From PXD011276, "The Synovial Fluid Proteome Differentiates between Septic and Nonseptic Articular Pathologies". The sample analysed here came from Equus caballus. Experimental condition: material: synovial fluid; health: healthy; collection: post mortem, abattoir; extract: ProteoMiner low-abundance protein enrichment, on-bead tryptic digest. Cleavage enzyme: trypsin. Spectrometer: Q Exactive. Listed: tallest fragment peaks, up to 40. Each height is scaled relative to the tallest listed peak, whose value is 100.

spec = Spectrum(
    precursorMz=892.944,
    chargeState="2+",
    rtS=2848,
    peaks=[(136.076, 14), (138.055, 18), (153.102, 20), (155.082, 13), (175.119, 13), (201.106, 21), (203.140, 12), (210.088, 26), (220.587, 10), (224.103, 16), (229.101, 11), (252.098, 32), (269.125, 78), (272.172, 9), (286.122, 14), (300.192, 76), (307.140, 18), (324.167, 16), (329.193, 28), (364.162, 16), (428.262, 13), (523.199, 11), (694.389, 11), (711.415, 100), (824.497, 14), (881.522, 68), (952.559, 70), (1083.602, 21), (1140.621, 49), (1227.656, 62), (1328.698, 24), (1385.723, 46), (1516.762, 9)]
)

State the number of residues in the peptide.
The peptide has 19 residues.

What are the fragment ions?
{"y1": 175.119, "y2": 272.172, "y3": 329.193, "y4": 428.262, "y7": 711.415, "y8": 824.497, "y9": 881.522, "y10": 952.559, "y11": 1083.602, "y12": 1140.621, "y13": 1227.656, "y14": 1328.698, "y15": 1385.723, "y16": 1516.762, "b3": 269.125, "y7-NH3": 694.389, "b3-NH3": 252.098, "internal GP": 155.082, "internal PM-CO": 201.106, "internal PM": 229.101, "internal GPM": 286.122}

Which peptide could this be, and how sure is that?
* NGPMGTSGMAGLP[Oxidation]GLVGPR [0.99]

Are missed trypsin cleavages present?
No.